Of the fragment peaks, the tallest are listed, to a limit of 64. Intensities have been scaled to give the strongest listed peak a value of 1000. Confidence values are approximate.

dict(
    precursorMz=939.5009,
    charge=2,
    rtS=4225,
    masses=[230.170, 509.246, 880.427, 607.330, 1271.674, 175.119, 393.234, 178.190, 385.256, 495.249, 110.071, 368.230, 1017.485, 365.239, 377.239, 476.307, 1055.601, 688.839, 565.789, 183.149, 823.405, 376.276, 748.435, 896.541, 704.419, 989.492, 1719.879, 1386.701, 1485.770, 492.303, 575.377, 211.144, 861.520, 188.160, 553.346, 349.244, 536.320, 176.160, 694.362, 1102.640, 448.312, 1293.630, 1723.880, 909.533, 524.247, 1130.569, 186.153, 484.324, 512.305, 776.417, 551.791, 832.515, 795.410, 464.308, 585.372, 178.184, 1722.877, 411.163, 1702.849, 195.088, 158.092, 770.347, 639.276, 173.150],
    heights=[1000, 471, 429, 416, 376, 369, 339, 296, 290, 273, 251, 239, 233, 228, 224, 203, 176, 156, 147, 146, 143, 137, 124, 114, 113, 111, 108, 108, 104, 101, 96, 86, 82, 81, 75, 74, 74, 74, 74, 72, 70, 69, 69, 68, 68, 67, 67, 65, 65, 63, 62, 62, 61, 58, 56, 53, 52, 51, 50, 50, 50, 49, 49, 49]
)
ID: [+229.1629]-YVDSEGHLYTVPIR (prob. 99%)
Modified residues: a TMT 6/10/11-plex tag on the N-terminus
Elemental formula: C83[13C]4H133N20[15N]O25
Monoisotopic mass: 1876.9886 Da
Error: -0.7 ppm
Explained intensity: 70%
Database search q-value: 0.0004
Protein: Caveolin-1 (CAV1, Q03135)
Protein's organism: Homo sapiens
Neutral mass: 1876.987 Da
Marked peaks:
ion	m/z
H immonium	110.071
y1-NH3	158.092
y1	175.119
PI-CO internal	183.149
GH internal	195.088
PI internal	211.144
tag ion	230.170
a1	365.239
y3-NH3	368.230
y3	385.256
b1	393.234
SEGH internal	411.163
a2	464.308
y4	484.324
b2	492.303
b7^2	509.246
b8^2	565.789
y5	585.372
b3	607.330
b10-H2O^2	688.839
b4	694.362
y6	748.435
a5	795.410
b5	823.405
y7	861.520
b6	880.427
a7	989.492
b7	1017.485
y9	1055.601
b8	1130.569
y11	1271.674
b9	1293.630
y12	1386.701
y13	1485.770

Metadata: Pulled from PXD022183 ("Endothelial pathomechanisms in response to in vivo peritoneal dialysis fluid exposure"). The sample was obtained from Homo sapiens. The proteins had been digested by trypsin. MS2 spectra: HCD, acquired on Q Exactive.